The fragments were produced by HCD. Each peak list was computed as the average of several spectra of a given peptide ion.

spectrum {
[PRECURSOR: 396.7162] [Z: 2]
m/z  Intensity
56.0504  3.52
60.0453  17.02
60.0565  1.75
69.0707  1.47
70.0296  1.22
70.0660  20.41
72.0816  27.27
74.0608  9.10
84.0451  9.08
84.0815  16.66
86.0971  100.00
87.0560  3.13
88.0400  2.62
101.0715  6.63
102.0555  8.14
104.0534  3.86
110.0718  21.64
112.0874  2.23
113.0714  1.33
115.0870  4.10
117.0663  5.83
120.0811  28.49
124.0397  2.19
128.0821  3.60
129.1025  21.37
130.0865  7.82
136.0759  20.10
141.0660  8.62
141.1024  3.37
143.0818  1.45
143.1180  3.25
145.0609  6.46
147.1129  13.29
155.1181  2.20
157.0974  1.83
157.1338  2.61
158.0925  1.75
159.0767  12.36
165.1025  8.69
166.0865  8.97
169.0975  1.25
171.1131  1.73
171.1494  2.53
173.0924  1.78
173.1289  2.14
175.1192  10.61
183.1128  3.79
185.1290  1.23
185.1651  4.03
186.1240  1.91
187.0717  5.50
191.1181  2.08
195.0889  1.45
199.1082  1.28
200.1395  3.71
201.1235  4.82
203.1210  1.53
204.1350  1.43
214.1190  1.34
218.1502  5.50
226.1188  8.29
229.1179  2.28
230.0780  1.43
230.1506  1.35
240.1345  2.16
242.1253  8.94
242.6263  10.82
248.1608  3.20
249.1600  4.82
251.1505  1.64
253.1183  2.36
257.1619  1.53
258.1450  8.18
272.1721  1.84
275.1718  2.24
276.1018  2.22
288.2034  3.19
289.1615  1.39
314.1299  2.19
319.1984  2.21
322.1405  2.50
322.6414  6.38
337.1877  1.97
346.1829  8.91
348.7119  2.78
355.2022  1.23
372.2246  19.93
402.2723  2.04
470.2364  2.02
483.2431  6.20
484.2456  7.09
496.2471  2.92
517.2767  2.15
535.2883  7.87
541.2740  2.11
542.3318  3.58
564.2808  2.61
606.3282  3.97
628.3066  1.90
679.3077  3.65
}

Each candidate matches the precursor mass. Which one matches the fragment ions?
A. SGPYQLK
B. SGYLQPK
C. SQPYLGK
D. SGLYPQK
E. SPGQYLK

The answer is D. Matched b and y ions by option: 2 for A, 3 for B, 3 for C, 6 for D and 1 for E.

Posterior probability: 0.98
Fragment ions: 86.0971: imm(L/I), 129.1025: y1-H2O, 70.0660: imm(P), 136.0759: imm(Y), 372.2246: y3, 60.0453: a1, 84.0815: imm(K-NH3), 147.1129: y1, 84.0451: imm(Q-NH3), 258.1450: b3, 535.2883: y4, 130.0865: y1-NH3, 101.0715: imm(Q), 145.0609: b2, 117.0663: a2, 275.1718: y2, 240.1345: b3-H2O, 517.2767: y4-H2O, 628.3066: b6-H2O, 257.1619: y2-H2O, 230.1506: a3, 355.2022: y3-NH3